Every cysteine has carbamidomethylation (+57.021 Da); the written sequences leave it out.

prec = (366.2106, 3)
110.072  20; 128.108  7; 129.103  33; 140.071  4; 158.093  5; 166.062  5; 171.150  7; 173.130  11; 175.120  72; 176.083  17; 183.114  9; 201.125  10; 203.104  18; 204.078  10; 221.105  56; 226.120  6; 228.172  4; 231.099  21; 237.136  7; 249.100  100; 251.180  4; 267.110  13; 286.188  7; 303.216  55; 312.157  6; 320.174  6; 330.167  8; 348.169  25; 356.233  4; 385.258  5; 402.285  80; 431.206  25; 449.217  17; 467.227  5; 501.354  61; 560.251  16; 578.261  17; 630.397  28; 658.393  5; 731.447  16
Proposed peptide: EHVTEVVKR
Posterior probability: 0.99
Formula: C47H81N15O15
Theoretical neutral mass: 1095.6037 Da
Precursor mass error: +5.7 ppm
Bond coverage: 7 of 8
Source protein: Tumor protein 63 (TP63, Q9H3D4)
Location: 235-243
Taxon: Homo sapiens
Neutral mass: 1095.610 Da
Order not fixed by the main ion series: E1-H2
Labelled peaks:
m/z 175.120: y1
m/z 303.216: y2
m/z 402.285: y3
m/z 501.354: y4
m/z 251.180: y4^2+
m/z 630.397: y5
m/z 731.447: y6
m/z 267.110: b2
m/z 467.227: b4
m/z 158.093: y1-NH3
m/z 286.188: y2-NH3
m/z 385.258: y3-NH3
m/z 249.100: b2-H2O
m/z 449.217: b4-H2O
m/z 578.261: b5-H2O
m/z 173.130: internal VT-CO
m/z 183.114: internal VT-H2O
m/z 201.125: internal VT
m/z 203.104: internal TE-CO
m/z 228.172: internal VK
m/z 231.099: internal TE
m/z 237.136: internal HV
m/z 312.157: internal VTE-H2O
m/z 330.167: internal VTE
m/z 110.072: immonium H

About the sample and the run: Sample: Homo sapiens. Precursors were fragmented using HCD.